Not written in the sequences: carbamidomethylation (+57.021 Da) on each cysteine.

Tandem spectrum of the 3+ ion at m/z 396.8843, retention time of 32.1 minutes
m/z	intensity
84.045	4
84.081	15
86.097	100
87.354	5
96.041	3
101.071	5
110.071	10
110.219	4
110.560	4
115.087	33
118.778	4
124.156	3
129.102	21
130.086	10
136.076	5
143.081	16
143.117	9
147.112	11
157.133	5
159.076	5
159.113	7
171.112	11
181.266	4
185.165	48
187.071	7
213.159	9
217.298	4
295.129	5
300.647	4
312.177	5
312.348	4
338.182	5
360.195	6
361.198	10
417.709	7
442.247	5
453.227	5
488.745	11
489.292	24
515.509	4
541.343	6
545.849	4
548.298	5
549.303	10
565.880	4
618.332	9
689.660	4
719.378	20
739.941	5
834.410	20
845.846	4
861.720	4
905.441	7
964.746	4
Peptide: LVAADTEWRK
Estimated probability: 0.99
Mods: none
Elemental formula: C53H85N15O16
Theoretical neutral mass: 1187.6299 Da
Error: +1.0 ppm
Matched intensity: 72%
Cleavages seen: 7 of 9
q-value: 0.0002
Organism: Sparus aurata
Measured neutral mass: 1187.631 Da
Order taken from the database: L1-V2, W8-R9
Explained peaks: L/I immonium (86.097) | a2+ (185.165) | int(AA-CO) (115.087) | y3+ (489.292) | y1-H2O+ (129.102) | y6+ (834.410) | y5+ (719.378) | int(AA) (143.081) | K-NH3 immonium (84.081) | y1+ (147.112) | y8++ (488.745) | int(VA) (171.112) | y1-NH3+ (130.086) | b2+ (213.159) | y4+ (618.332) | int(VA-CO) (143.117) | int(AD) (187.071) | y7+ (905.441) | y6++ (417.709) | y5++ (360.195) | y7++ (453.227) | int(AD-CO) (159.076) | E-H2O immonium (84.045)

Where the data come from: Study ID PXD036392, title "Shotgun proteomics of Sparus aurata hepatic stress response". The sample was prepared from Sparus aurata. Protease used: trypsin. Instrument: Q Exactive.